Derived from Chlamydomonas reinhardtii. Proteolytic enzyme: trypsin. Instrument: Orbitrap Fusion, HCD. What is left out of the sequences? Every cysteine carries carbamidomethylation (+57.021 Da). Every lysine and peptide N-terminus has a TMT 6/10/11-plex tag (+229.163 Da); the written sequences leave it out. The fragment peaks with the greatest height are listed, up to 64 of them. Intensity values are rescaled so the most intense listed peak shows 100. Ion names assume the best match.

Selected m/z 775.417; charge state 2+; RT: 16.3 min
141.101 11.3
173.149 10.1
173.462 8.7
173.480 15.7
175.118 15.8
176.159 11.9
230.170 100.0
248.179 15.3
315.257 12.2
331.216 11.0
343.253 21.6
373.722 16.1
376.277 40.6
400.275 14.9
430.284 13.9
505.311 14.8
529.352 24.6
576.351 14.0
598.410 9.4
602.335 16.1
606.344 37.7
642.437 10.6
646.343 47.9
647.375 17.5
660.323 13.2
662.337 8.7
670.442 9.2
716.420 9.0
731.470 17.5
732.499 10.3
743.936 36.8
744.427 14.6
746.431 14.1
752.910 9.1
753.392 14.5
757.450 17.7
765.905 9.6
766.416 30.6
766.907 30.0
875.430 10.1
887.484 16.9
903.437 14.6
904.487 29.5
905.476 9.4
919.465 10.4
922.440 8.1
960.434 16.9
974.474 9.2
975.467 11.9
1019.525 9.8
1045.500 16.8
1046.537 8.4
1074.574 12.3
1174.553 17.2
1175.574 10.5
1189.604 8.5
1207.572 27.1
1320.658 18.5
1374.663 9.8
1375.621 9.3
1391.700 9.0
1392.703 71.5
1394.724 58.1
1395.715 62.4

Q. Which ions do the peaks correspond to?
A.
ion	m/z
y1 +K	376.277
y2 +E	505.311
y3 +A	576.351
y4 +A	647.375
y6 +QE	904.487
y7 +D	1019.525
y9 +GM	1207.572
b1 +L	343.253
b2 +G	400.275
b4 +MD	646.343
b6 +QE	903.437
b7 +A	974.474
b8 +A	1045.500
b9 +E	1174.553
a1	315.257
p-H2O++	766.416
p-NH3++	766.907
intact tag	230.170

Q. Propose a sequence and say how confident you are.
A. {"LGMDQEAAEK": "99%"}